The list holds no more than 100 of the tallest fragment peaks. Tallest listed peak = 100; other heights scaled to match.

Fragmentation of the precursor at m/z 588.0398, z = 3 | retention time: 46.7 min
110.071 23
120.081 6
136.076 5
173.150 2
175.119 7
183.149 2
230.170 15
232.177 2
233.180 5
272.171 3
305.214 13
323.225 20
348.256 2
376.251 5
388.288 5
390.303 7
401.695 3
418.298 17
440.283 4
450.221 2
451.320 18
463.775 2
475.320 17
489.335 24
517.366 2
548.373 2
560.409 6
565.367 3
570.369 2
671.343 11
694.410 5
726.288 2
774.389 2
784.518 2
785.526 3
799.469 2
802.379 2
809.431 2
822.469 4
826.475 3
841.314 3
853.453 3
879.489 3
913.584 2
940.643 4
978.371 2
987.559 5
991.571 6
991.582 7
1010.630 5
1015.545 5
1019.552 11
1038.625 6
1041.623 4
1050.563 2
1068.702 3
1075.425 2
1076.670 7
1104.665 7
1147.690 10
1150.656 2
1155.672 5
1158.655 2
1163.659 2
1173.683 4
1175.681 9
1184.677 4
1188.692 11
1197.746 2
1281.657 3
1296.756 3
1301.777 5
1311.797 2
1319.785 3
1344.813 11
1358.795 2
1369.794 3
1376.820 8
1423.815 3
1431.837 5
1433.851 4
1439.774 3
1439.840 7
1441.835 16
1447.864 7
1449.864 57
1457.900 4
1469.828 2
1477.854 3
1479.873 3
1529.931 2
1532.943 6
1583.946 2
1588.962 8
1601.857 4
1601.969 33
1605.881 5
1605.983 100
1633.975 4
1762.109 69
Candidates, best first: {"(tmtpro)-IFEQGK(tmtpro)K(tmtpro)": "90%"}
PTMs: a TMTpro tag on the N-terminus, a TMTpro tag on K6 and a TMTpro tag on K7
Molecular formula: C63[13C]21H139N13[15N]6O20
Intensity explained: 22%
Bond coverage: 6 of 6
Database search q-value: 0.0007
Stretches of unproven order: none
Identified fragments: 120.081 immonium F, 305.214 tag ion, 390.303 a1, 418.298 b1, 451.320 y1, 565.367 b2, 694.410 b3, 822.469 b4, 879.489 b5, 940.643 y3, 1068.702 y4, 1197.746 y5, 1311.797 b6, 1344.813 y6, 1762.109 p
Probable second peptide in the scan: (tmtpro)-AVITPHDFDEC(cam)R/3 at m/z 588.63, with 175.119 y1, 475.320 b2, 726.288 y5, 841.314 y6, 978.371 y7, 1075.425 y8

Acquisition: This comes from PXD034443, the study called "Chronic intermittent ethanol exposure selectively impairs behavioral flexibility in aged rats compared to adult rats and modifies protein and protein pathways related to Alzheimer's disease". Organism of origin: Rattus norvegicus. Sample details: material: hippocampus; time: young adult (8 weeks old at start); tmt mix: ethanol gavage and water gavage rats; fraction: 18. The sample was digested using trypsin. Mass spectrometer: Q Exactive HF.